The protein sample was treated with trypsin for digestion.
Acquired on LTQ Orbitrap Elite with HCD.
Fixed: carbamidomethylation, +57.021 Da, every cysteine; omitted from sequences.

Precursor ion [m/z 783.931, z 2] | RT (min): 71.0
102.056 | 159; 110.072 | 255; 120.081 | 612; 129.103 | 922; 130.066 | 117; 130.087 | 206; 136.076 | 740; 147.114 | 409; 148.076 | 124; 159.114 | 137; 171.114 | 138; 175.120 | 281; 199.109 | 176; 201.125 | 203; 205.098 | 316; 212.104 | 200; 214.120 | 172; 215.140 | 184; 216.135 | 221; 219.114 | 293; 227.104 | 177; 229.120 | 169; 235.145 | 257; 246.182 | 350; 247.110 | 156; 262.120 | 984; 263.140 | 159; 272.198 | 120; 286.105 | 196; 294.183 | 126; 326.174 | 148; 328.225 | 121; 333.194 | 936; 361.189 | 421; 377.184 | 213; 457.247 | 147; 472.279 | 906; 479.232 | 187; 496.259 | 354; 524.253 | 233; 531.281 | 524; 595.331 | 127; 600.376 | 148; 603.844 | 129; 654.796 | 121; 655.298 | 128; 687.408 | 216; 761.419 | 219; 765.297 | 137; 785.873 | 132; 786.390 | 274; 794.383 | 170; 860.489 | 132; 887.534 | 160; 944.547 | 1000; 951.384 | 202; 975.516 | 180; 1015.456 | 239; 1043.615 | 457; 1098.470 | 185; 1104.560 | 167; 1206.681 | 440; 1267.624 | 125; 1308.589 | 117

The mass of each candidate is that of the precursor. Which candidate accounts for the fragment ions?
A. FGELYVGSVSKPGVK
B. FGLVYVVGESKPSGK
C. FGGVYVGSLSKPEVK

Select C (FGGVYVGSLSKPEVK). Matches (b and y ions) = 3 for A, 2 for B and 13 for C.

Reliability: 99%
Labelled peaks: 944.547 [y9], 262.120 [b3], 333.194 [a4], 129.103 [y1-H2O], 472.279 [y4], 136.076 [immonium Y], 120.081 [immonium F], 1043.615 [y10], 1206.681 [y11], 361.189 [b4], 147.114 [y1], 496.259 [a5], 246.182 [y2], 205.098 [b2], 235.145 [VY-CO internal], 524.253 [b5], 216.135 [SK internal], 687.408 [y6], 377.184 [GGVY internal], 130.087 [y1-NH3], 201.125 [SL internal], 227.104 [PE internal], 199.109 [PE-CO internal], 214.120 [GGV internal], 229.120 [EV internal], 263.140 [VY internal], 102.056 [immonium E], 326.174 [PEV internal], 600.376 [y5], 603.844 [y11++], 595.331 [y11-NH3++]